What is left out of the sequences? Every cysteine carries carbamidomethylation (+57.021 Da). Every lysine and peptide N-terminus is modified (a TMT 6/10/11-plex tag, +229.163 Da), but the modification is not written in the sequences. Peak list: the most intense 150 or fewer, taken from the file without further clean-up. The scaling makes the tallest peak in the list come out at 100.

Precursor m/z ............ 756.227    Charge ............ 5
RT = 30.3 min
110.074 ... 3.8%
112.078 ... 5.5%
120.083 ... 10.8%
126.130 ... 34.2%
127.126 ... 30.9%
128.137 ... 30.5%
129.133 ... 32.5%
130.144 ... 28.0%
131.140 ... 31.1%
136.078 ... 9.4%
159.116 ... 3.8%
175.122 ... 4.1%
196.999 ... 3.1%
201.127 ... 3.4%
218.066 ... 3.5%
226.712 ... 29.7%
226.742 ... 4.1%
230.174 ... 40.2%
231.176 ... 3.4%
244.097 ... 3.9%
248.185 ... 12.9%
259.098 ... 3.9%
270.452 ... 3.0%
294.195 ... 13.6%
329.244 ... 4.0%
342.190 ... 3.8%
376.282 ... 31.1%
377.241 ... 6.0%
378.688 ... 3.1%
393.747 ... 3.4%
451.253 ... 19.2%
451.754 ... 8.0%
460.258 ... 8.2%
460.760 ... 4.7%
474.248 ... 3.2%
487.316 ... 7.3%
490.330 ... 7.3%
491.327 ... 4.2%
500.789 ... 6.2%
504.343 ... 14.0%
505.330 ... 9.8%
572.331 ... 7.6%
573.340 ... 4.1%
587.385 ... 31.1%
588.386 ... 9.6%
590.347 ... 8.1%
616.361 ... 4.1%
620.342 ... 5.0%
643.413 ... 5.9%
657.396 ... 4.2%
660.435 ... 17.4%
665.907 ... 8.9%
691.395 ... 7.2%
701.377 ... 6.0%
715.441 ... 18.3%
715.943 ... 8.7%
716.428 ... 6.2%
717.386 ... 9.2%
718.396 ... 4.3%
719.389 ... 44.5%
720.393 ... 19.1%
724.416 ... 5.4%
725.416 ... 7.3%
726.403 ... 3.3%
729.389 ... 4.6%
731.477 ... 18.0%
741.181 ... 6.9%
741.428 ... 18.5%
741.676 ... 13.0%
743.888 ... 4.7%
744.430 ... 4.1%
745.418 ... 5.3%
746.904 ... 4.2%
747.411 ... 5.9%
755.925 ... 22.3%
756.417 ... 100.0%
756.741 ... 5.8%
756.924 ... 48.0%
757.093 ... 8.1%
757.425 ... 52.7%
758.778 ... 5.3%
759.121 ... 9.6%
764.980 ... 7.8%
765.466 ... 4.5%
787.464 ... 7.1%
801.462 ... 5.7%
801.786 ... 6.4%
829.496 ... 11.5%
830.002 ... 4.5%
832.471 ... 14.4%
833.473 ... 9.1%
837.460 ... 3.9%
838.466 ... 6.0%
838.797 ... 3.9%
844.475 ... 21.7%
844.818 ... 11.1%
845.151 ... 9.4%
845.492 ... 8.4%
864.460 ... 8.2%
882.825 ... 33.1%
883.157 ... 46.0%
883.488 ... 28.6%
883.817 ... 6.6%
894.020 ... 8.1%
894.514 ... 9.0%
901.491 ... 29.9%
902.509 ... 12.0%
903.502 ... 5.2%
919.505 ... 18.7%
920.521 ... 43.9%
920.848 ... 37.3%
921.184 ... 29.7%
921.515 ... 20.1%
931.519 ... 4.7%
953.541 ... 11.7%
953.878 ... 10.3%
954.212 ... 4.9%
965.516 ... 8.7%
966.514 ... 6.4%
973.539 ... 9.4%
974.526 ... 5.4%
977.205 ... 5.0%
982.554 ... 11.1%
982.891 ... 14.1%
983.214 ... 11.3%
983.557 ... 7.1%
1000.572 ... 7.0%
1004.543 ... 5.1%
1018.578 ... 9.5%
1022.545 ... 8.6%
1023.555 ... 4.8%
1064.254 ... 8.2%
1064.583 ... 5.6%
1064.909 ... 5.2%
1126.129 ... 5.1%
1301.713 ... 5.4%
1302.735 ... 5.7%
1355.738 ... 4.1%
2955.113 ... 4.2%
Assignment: VSSSELSVLDEEKEEEVVKGEAEPNK [0.99]
Modifications: only the fixed ones
Theoretical neutral mass: 3776.0390 Da
Matched intensity: 62%
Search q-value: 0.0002
Fragment assignments:
reporter 126.130
reporter 127.126
reporter 128.137
reporter 129.133
reporter 130.144
reporter 131.140
int LS 201.127
whole tag 230.174
whole tag 13C 231.176
int EE 259.098
y3++ 294.195
b1 329.244
y1 376.282
int EK 487.316
y2 490.330
y2 13C 491.327
b4-H2O 572.331
b4-H2O 13C 573.340
y3 587.385
y3 13C 588.386
b4 590.347
int EEK 616.361
int VKGE 643.413
y8-NH3++ 657.396
y8++ 665.907
a5 691.395
b5-H2O 701.377
y9++ 715.441
y9++ 13C 715.943
y4 716.428
b5 719.389
b5 13C 720.393
int EEKE 745.418
y10++ 764.980
y5 787.464
y15+++ 801.462
y15+++ 13C 801.786
y11++ 829.496
y11++ 13C 830.002
b6 832.471
b6 13C 833.473
y16+++ 844.475
y16+++ 13C 844.818
y16+++ 13C2 845.151
y16+++ 13C3 845.492
y17+++ 882.825
y17+++ 13C 883.157
y17+++ 13C2 883.488
y17+++ 13C3 883.817
y12++ 894.020
y12++ 13C 894.514
b7-H2O 901.491
b7-H2O 13C 902.509
b7-H2O 13C2 903.502
b7 919.505
y18+++ 920.521
y18+++ 13C 920.848
y18+++ 13C2 921.184
y18+++ 13C3 921.515
b13++ 931.519
y19+++ 953.541
y19+++ 13C 953.878
y19+++ 13C2 954.212
y7 973.539
y20+++ 982.554
y20+++ 13C 982.891
y20+++ 13C2 983.214
y20+++ 13C3 983.557
b8-H2O 1000.572
b8 1018.578
b23+++ 1064.254
b23+++ 13C 1064.583
b23+++ 13C2 1064.909

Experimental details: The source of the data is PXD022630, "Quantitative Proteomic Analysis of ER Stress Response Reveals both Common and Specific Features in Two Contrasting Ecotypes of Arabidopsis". The sample comes from Arabidopsis thaliana. Recorded for this sample: material: whole seedlings. The proteins were cleaved with trypsin. Data were collected with HCD fragmentation on Q Exactive.